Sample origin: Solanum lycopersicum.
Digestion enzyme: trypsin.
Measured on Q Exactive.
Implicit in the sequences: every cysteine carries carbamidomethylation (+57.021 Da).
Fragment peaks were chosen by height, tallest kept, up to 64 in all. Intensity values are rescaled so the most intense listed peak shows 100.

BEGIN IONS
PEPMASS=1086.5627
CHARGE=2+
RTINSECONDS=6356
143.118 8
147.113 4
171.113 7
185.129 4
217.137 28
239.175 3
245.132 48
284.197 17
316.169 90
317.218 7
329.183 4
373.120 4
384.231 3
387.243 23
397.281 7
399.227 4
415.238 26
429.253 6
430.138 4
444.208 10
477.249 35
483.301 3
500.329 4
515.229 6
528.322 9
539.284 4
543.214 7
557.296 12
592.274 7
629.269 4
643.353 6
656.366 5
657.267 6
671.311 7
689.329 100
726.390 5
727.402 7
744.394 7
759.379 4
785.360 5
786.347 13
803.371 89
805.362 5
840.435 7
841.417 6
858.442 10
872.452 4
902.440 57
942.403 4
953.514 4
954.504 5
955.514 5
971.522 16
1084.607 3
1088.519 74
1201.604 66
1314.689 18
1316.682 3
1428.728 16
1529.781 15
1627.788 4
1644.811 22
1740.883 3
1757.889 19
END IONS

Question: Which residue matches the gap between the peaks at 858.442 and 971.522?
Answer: The spacing comes out at 113.080. That corresponds to leucine or isoleucine (L/I), residue mass 113.084.

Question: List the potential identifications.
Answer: MLAVLDTNILWVNPDCGLK (confidence 99%)

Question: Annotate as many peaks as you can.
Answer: y6 at 689.33, b3 at 316.17, y7 at 803.37, y9 at 1088.52, y10 at 1201.60, y8 at 902.44, b2 at 245.13, y4 at 477.25, a2 at 217.14, b4 at 415.24, a4 at 387.24, y14 at 1644.81, y15 at 1757.89, y11 at 1314.69, int(LAV) at 284.20, b9 at 971.52, y12 at 1428.73, y13 at 1529.78, y7-NH3 at 786.35, b8 at 858.44, int(LDTN) at 444.21, b5 at 528.32, int(AV-CO) at 143.12, y5 at 592.27, int(LAVL) at 397.28, y3 at 317.22, b7 at 744.39, int(AV) at 171.11, b8-H2O at 840.44, b8-NH3 at 841.42, b6 at 643.35, b9-NH3 iso1 at 955.51, y7-H2O at 785.36, b9-NH3 at 954.50, b7-H2O at 726.39, int(AVLD) at 399.23, int(LA) at 185.13, y1 at 147.11, int(TNI) at 329.18, y14-NH3 at 1627.79, int(PDC) at 373.12, b9-H2O at 953.51, int(PDCG) at 430.14, a5 at 500.33, b10 at 1084.61

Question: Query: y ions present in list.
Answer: y1, y3, y4, y5, y6, y7, y8, y9, y10, y11, y12, y13, y14 and y15.

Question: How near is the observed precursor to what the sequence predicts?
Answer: The error is -0.5 ppm, given a calculated m/z of 1086.5632.